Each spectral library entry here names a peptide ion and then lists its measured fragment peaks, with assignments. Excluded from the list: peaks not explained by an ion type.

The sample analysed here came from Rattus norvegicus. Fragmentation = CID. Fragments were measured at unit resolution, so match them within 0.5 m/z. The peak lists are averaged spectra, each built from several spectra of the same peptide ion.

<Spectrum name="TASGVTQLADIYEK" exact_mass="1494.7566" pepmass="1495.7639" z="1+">
<masses>552.30 553.40 627.30 667.40 738.30 740.40 811.40 851.40 926.40 944.30 1039.50 1057.40 1080.50 1202.40 1203.30 1236.50 1305.60 1323.50 1324.60 1331.60 1332.50 1349.50 1350.60 1477.60</masses>
<heights>180 64 60 120 142 155 163 119 224 334 273 333 245 147 136 113 83 251 158 215 92 218 84 1000</heights>
<label>"y4" "y4 13C" "b7-H2O" "y5" "y6" "b8-H2O" "b9-H2O" "y7" "b10-H2O" "b10" "b11-H2O" "b11" "y9" "b12-H2O" "b12-H2O 13C" "y11" "y12-H2O" "y12" "y12 13C" "b13-H2O" "b13-H2O 13C" "b13" "b13 13C" "p-H2O"</label>
</Spectrum>
Estimated confidence: secure

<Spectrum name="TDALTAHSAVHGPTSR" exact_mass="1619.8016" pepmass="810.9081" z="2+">
<masses>517.40 555.30 636.40 654.60 655.50 692.40 703.00 753.30 779.40 797.60 802.00 824.40 911.50 912.50 949.30 967.40 968.30 1048.50 1049.40 1104.70 1119.70 1161.50</masses>
<heights>218 79 117 397 81 87 1000 272 79 96 680 90 367 99 74 240 86 274 191 183 88 87</heights>
<label>"y5" "b6-H2O" "y6-H2O" "y6" "y6 13C" "b7-H2O" "y14++" "y7" "b8-H2O" "b8" "p-H2O++" "y8" "y9" "y9 13C" "b10-H2O" "b10" "b10 13C" "y10" "y10 13C" "b11" "y11" "b12"</label>
</Spectrum>
Estimated confidence: secure